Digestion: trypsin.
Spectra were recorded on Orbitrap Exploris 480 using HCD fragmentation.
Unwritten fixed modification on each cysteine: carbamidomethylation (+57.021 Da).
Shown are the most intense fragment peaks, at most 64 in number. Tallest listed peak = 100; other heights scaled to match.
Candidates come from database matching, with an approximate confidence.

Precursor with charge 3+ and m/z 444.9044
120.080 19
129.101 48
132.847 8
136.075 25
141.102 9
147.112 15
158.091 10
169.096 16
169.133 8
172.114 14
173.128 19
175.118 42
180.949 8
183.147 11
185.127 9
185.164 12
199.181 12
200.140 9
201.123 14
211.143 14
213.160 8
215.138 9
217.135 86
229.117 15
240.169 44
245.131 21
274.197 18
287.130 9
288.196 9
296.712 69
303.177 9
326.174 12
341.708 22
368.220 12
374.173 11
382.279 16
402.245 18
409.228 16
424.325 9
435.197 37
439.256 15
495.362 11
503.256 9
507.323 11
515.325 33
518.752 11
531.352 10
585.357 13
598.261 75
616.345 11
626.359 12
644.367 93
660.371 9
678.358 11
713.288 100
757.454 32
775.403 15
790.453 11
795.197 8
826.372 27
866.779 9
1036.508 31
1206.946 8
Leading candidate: PAKPLLDYMER [confident, 99%]
Formula: C60H97N15O17S | Monoisotopic mass: 1331.6908 Da | Error: +0.5 ppm | Intensity explained: 32% | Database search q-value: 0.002 | Order taken from the database: P1-A2, P4-L5, M9-E10
Fragment assignments:
immonium Y: 136.075
a2: 141.102
y1-NH3: 158.091
b2: 169.096
y1: 175.118
y2-NH3: 287.130
b7++: 368.220
y3: 435.197
internal-PLLD: 439.256
b5: 507.323
y8++: 518.752
y4: 598.261
y5: 713.288
y6: 826.372
y8: 1036.508